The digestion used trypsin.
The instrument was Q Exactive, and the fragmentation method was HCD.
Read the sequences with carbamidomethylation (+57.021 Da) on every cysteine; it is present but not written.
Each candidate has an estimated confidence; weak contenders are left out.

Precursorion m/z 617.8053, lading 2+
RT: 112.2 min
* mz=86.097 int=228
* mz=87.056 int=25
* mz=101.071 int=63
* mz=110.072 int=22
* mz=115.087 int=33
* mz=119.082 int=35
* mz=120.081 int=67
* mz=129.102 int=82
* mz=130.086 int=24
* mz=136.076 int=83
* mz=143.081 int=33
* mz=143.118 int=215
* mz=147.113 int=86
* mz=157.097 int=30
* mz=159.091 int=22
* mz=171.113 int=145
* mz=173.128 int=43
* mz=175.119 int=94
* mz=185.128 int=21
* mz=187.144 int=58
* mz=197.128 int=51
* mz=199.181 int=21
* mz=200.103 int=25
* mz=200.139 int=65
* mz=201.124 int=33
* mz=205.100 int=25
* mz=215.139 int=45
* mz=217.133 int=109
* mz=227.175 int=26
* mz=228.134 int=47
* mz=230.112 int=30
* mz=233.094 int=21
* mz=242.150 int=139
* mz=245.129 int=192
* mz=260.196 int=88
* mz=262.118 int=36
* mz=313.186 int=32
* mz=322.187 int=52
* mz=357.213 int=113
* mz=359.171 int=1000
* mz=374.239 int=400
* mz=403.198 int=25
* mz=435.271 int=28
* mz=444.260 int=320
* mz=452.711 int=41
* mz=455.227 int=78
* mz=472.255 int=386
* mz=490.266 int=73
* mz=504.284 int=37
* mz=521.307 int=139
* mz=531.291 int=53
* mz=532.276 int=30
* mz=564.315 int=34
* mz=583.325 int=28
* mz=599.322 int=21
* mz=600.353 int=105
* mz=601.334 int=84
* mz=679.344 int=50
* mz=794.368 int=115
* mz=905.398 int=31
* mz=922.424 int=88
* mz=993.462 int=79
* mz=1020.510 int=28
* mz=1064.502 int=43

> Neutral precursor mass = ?
Computed: 1233.596 Da. Method: (m/z − 1.00728) × 2.

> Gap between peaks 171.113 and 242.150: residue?
A residue mass of 71.037, that of alanine (A), matches the observed gap of 71.037.

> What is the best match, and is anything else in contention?
GLAAQDDEIFR
Probability correct: 0.99

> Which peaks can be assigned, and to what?
  86.097 imm L/I
  101.071 imm Q
  120.081 imm F
  143.118 a2
  171.113 b2
  175.119 y1
  242.150 b3
  313.186 b4
  322.187 y2
  435.271 y3
  452.711 y7-H2O 2+
  564.315 y4
  679.344 y5
  794.368 y6
  905.398 y7-NH3
  922.424 y7
  993.462 y8
  1064.502 y9

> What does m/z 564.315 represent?
The m/z 564.315 peak is y4, meaning the last 4 residues (EIFR), charge 1+.

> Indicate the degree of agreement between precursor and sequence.
The expected m/z is 617.8068, making the error -2.4 ppm.